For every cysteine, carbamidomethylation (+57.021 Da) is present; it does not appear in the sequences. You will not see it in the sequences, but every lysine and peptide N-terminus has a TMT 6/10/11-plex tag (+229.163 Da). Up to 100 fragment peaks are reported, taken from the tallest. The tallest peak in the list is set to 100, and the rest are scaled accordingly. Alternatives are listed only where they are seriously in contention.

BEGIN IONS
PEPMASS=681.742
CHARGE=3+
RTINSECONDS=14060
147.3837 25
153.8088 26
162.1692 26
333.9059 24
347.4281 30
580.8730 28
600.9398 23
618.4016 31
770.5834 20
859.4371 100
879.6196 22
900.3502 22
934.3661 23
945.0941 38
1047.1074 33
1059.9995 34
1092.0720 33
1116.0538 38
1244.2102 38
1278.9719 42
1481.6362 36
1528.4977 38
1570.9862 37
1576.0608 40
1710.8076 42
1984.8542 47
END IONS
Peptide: SVNDVDLIVGALLEK (confidence 60%); or another sequence or form (confidence 40%)
Interpreted peaks: y3 618.4016; b6 859.4371

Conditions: The biological material was derived from Mytilus galloprovincialis. The sample: run type: fraction series; material: gills; mixed conditions: control, solvent control (acetone) and TDCPP 10 µg/L at 7 and 28 days; extract: high pH reversed-phase peptide fraction; fraction: fraction 5. Cleavage enzyme: trypsin. The data come from LTQ Orbitrap Elite.